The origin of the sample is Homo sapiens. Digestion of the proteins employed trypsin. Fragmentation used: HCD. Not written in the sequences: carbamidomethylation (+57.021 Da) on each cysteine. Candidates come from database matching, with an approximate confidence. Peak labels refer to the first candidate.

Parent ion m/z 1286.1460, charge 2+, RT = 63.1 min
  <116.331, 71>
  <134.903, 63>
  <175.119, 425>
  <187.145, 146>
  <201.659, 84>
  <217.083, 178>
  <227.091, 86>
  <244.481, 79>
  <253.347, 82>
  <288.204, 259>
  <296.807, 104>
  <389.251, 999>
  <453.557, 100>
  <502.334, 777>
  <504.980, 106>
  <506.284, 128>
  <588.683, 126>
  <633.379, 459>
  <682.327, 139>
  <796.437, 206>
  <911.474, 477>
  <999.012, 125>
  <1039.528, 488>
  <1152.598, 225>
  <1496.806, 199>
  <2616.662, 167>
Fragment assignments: {"175.119": "y1", "288.204": "y2", "389.251": "y3", "502.334": "y4", "633.379": "y5", "796.437": "y6", "911.474": "y7", "1039.528": "y8", "1152.598": "y9", "187.145": "a2", "217.083": "SE internal"}
Leading candidate: TISESELSASATELLQDYMLTLR (confidence 0.90)
Mods: none
Elemental formula: C110H183N27O41S
Error: -0.4 ppm
Intensity explained: 74%
Bond coverage: 9 of 22
Precursor neutral mass: 2570.277 Da
Order not fixed by the main ion series: T1-L14